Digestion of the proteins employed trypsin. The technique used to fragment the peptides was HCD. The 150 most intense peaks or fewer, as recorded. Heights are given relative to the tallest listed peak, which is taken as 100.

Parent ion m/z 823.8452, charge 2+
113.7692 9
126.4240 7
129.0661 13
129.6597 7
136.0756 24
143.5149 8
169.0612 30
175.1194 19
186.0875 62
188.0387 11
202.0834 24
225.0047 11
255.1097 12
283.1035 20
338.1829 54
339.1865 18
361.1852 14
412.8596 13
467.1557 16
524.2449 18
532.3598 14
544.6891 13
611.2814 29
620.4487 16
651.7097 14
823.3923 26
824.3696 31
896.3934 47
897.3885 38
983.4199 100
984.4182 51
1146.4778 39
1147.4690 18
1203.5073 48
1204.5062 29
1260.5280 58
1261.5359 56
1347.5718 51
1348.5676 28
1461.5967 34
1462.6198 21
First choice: GQNSGGYSGNNSGEYR (confidence 0.99)
Mods: none
Elemental formula: C65H95N23O28
Precursor mass error: +2.5 ppm
Backbone bonds with an ion: 11 of 15
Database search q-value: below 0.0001
Labelled peaks: 136.0756 immonium Y | 169.0612 b2-NH3 | 175.1194 y1 | 186.0875 b2 | 202.0834 int(NS) | 283.1035 b3-NH3 | 338.1829 y2 | 339.1865 y2 isotope | 524.2449 y4 | 611.2814 y5 | 896.3934 y8 | 897.3885 y8 isotope | 983.4199 y9 | 984.4182 y9 isotope | 1146.4778 y10 | 1203.5073 y11 | 1204.5062 y11 isotope | 1260.5280 y12 | 1261.5359 y12 isotope | 1347.5718 y13 | 1348.5676 y13 isotope | 1461.5967 y14